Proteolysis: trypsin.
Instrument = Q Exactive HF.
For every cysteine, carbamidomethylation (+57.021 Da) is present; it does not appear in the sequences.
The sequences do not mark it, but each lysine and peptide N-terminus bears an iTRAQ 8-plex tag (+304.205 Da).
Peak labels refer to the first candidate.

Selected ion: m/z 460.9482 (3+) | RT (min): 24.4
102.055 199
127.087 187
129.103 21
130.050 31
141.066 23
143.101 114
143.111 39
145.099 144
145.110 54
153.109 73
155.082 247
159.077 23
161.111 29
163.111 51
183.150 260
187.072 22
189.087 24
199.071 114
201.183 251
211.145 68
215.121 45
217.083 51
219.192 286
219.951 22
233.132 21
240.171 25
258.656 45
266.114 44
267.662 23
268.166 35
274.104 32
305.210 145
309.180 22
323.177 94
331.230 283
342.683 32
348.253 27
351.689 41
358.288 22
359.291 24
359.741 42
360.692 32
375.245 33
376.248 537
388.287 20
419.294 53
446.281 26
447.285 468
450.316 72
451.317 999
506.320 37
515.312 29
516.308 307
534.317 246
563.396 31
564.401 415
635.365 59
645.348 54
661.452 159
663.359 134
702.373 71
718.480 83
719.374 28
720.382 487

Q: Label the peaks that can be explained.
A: y1 (451.317) | y2 (564.401) | y3 (661.452) | y3++ (331.230) | y4 (718.480) | y4++ (359.741) | b1 (376.248) | b2 (447.285) | b3 (534.317) | b4 (663.359) | b5 (720.382) | b3-H2O (516.308) | b4-H2O (645.348) | b5-H2O (702.373) | a1 (348.253) | a2 (419.294) | a3 (506.320) | a4 (635.365) | internal GP-CO (127.087) | internal AS-H2O (141.066) | internal GP (155.082) | internal AS (159.077) | internal PL-CO (183.150) | internal EG (187.072) | internal SE-CO (189.087) | internal SE-H2O (199.071) | internal PL (211.145) | internal SE (217.083) | internal GPL (268.166) | internal SEG (274.104) | Imm-E (102.055) | cleaved tag (305.210)

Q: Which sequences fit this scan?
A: AASEGPLK [almost certain, 99%]

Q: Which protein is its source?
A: Glyceraldehyde-3-phosphate dehydrogenase (C7M84_002269, A0A3R7PW84), residues 391 to 398 (not unique: other genes encoding it, 1).

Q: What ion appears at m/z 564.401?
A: What appears at m/z 564.401 is y2, namely the last 2 residues (LK), charge 1+.

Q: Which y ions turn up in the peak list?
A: y1, y2, y3 and y4.